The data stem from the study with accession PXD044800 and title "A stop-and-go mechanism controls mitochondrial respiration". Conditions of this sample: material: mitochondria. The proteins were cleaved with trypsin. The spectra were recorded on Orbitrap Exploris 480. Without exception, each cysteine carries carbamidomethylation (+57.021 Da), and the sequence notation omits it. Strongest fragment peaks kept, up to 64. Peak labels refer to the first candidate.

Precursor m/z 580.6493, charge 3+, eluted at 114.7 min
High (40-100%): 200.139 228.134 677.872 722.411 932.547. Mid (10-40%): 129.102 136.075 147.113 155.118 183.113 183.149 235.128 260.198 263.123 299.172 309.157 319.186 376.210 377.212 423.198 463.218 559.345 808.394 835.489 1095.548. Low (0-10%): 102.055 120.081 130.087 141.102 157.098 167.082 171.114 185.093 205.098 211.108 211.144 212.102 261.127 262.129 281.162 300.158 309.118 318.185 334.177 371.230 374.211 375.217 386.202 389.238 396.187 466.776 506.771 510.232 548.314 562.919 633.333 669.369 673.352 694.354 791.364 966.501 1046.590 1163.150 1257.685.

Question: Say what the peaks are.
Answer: 102.055 E immonium, 129.102 y(1)-H2O, 130.087 y(1)-NH3, 136.075 Y immonium, 147.113 y(1), 157.098 internal-SP-CO, 167.082 internal-SP-H2O, 171.114 internal-GL, 183.149 internal-PI-CO, 185.093 internal-SP, 200.139 a(2), 211.108 b(2)-NH3, 211.144 internal-PI, 212.102 internal-PN, 228.134 b(2), 260.198 y(2), 281.162 b(3)-H2O, 299.172 b(3), 300.158 internal-GLE, 309.157 internal-PPN, 334.177 internal-IYG, 371.230 y(3)-H2O, 386.202 b(4), 389.238 y(3), 396.187 internal-SPPN, 423.198 internal-PPNN, 463.218 internal-YGLE, 466.776 y(8)(2+), 559.345 y(5), 633.333 internal-PPNNPI, 673.352 internal-PIYGLE, 677.872 y(12)(2+), 694.354 b(7), 722.411 y(6), 791.364 b(8)-NH3, 808.394 b(8), 835.489 y(7), 932.547 y(8), 1046.590 y(9), 1257.685 y(11)

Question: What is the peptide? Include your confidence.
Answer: NLASPPNNPIYGLELK [0.99]

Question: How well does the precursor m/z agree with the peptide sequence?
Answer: The calculated m/z equals 580.6491; accordingly, the error equals +0.4 ppm.

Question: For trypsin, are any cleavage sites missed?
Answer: Count: 0.

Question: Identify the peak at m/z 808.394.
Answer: m/z 808.394: b(8), the first 8 residues (NLASPPNN), charge 1+.

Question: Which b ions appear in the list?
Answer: b2, b3, b4, b7 and b8.